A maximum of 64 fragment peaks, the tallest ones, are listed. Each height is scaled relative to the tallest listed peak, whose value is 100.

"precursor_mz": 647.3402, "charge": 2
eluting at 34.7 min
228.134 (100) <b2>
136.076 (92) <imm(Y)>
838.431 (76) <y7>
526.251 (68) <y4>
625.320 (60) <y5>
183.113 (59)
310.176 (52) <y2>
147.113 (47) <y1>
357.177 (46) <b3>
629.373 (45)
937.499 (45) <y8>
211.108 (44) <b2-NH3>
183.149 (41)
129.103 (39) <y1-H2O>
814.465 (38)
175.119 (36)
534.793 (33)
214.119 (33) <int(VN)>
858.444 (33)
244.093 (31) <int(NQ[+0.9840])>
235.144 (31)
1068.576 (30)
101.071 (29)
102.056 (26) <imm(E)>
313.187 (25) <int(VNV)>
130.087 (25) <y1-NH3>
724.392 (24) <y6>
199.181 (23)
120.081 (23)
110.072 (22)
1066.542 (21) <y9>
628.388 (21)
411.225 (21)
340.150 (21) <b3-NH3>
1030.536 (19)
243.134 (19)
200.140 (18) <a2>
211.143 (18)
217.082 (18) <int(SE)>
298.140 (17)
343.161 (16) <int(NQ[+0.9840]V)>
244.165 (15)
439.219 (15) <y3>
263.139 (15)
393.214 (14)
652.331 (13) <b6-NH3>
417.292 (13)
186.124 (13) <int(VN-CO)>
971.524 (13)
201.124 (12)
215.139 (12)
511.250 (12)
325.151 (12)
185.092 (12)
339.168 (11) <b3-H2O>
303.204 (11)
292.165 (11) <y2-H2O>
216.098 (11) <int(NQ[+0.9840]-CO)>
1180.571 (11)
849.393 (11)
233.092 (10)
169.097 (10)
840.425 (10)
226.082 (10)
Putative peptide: LNQ[+0.9840]VNVVSEYK, probability 99%
Theoretical neutral mass: 1292.6612 Da | Mass error: +3.6 ppm | Neutral mass: 1292.666 Da

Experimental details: Proteolysis: trypsin. Which fragmentation method? HCD.